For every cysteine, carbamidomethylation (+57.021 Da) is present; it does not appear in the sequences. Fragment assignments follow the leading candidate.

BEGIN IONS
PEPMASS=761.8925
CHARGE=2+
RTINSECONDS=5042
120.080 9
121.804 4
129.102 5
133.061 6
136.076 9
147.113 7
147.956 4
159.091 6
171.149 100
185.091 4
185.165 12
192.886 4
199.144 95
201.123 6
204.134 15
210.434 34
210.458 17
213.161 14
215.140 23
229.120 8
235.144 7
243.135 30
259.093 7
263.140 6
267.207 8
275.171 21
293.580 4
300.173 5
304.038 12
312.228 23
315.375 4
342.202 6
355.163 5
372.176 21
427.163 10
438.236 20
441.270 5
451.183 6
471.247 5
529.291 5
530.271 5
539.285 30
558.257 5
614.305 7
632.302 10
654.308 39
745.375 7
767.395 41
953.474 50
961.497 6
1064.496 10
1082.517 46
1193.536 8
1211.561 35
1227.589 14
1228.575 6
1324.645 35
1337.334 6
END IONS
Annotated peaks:
147.113 → y1 +K
204.134 → y2 +G
275.171 → y3 +A
438.236 → y4 +Y
539.285 → y5 +T
654.308 → y6 +D
767.395 → y7 +L
953.474 → y8 +W
1082.517 → y9 +E
1211.561 → y10 +E
1324.645 → y11 +L
199.144 → b2 +VV
312.228 → b3 +L
441.270 → b4 +E
129.102 → y1-H2O
1064.496 → y9-H2O
171.149 → a2
185.165 → VL-CO internal
201.123 → LD-CO internal
213.161 → VL internal
215.140 → LE-CO internal
229.120 → LD internal
243.135 → LE internal
259.093 → EE internal
300.173 → WL internal
342.202 → VLE internal
372.176 → LEE internal
451.183 → DTYA internal
471.247 → VLEE internal
558.257 → LEEW internal
136.076 → imm(Y)
159.091 → imm(W)
Sequence: VVLEEWLDTYAGK (0.99)
Monoisotopic mass: 1521.7715 Da; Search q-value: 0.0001; Observed mass: 1521.770 Da; Order taken from the database: none

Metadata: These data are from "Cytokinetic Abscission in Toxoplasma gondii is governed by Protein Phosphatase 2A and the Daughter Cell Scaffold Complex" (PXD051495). Source organism: Toxoplasma gondii. The study characterizes a predicted protein phosphatase 2A complex (PP2A-2) and Daughter Cell Scaffold proteins needed for cytokinetic abscission in Toxoplasma gondii tachyzoites. Co-immunoprecipitation of epitope-tagged PP2A-A2 (myc) and PP2A-C2 (Ty) from conditional knockdown strains, with the parental DiCre strain as control, was analysed by mass spectrometry to find interacting partners, in one biological replicate; the soluble input fraction was also analysed. Digestion protease: trypsin. For these measurements the instrument was Q Exactive HF.